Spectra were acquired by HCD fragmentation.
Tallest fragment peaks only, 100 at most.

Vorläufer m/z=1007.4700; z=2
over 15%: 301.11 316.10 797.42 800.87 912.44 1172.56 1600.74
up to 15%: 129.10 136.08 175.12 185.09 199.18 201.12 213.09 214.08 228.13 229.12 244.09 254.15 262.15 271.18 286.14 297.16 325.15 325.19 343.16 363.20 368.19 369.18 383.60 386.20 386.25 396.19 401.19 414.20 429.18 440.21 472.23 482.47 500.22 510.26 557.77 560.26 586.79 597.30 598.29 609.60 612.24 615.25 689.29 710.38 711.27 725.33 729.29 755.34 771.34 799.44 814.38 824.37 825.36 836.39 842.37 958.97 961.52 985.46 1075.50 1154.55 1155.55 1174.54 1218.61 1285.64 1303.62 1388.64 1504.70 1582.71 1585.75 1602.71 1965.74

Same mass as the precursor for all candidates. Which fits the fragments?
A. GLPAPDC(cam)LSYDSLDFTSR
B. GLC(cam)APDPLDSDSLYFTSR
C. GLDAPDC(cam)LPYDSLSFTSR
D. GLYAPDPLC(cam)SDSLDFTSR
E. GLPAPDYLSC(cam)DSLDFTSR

C, i.e. GLDAPDC(cam)LPYDSLSFTSR.

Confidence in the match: very high, 99%
What each peak is:
* 175.12 = y(1)+
* 262.15 = y(2)+
* 363.20 = y(3)+
* 510.26 = y(4)+
* 597.30 = y(5)+
* 710.38 = y(6)+
* 797.42 = y(7)+
* 912.44 = y(8)+
* 1075.50 = y(9)+
* 1172.56 = y(10)+
* 586.79 = y(10)++
* 1285.64 = y(11)+
* 286.14 = b(3)+
* 729.29 = b(7)+
* 842.37 = b(8)+
* 1154.55 = y(10)-H2O+
* 1155.55 = y(10)-NH3+
* 711.27 = b(7)-H2O+
* 824.37 = b(8)-H2O+
* 814.38 = a(8)+
* 185.09 = int(PD-CO)
* 201.12 = int(SL)
* 213.09 = int(PD)
* 229.12 = int(LD)
* 136.08 = immonium Y